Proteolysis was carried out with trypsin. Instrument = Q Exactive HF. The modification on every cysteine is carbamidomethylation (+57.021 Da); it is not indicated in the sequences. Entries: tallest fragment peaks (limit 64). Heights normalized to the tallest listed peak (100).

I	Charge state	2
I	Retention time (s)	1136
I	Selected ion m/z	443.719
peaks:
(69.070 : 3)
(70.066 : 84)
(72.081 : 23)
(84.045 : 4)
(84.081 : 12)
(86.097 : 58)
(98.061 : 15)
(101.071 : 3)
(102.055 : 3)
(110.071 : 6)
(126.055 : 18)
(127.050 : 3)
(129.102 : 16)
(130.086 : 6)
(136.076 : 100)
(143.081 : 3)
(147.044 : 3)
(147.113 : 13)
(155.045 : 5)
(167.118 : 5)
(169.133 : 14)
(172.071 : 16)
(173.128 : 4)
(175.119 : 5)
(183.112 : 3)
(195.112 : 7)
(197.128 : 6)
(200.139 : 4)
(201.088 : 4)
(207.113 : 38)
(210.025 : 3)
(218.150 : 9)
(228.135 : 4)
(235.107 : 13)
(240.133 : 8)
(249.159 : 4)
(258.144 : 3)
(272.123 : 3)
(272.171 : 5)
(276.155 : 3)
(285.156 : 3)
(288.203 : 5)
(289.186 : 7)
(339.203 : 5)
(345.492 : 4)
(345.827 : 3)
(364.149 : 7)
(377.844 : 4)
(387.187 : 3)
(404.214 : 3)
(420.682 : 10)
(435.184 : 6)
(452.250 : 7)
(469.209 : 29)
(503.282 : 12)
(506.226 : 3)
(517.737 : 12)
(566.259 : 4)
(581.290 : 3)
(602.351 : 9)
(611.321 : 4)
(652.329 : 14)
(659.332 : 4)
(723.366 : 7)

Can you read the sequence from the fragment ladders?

Given a precursor m/z of 443.719 and a charge of 2+, the neutral mass equals 885.423 Da.

Here is the y series, read from the C-terminus and starting from water plus a proton (19.018):
y1 147.113: +128.095 = K
y2 218.150: +71.037 = A
y3 289.186: +71.036 = A
y4 452.250: +163.064 = Y
y5 581.290: +129.040 = E
y6 652.329: +71.039 = A
y7 723.366: +71.037 = A
Subtracting the last y ion from MH+: 163.06 = Y

b series read N-terminus first; origin at a proton (1.007):
b2 235.107: +234.100 = a gap consistent with A + Y, or F + S, or H + P
b4 435.184: +200.077 = a gap consistent with A + E

The match is the peptide YAAEYAAK. Its calculated mass is 885.423 Da.

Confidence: very high
Annotation: Y immonium 136.08 | a2 207.11 | y1-H2O 129.10 | y6 652.33 | b2 235.11 | y1 147.11 | K-NH3 immonium 84.08 | y2 218.15 | y7 723.37 | y4 452.25 | y3 289.19 | int AEY 364.15 | b4 435.18 | y1-NH3 130.09 | y2-H2O 200.14 | E-H2O immonium 84.05 | E immonium 102.06 | int AAE 272.12 | y5 581.29